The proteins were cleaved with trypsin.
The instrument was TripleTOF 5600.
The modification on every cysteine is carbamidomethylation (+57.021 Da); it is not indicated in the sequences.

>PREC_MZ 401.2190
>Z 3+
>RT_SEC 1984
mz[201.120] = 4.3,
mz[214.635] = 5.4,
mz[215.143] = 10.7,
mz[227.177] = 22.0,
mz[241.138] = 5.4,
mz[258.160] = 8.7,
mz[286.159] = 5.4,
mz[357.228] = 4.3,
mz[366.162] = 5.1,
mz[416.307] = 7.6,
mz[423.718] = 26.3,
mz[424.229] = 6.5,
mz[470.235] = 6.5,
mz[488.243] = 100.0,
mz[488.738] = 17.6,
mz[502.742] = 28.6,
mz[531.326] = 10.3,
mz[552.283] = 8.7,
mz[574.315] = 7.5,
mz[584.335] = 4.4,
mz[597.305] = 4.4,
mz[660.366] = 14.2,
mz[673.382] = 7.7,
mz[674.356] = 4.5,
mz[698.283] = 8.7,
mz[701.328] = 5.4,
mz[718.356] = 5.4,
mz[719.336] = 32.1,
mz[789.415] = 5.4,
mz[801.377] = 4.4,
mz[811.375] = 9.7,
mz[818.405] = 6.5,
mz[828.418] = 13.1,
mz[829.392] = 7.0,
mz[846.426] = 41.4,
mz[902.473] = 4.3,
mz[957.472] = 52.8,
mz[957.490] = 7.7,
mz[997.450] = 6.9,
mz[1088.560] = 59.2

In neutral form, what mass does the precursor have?
The neutral mass is 1200.635 Da, from (m/z − 1.00728) × 3.

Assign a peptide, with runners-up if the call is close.
LLEGEEDRLK (almost certain, 99%)

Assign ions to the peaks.
227.177 b2; 423.718 y7++; 488.243 y8++; 531.326 y4; 660.366 y5; 789.415 y6; 828.418 y7-H2O; 829.392 y7-NH3; 846.426 y7; 957.472 y8-H2O; 1088.560 y9

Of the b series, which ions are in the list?
b2.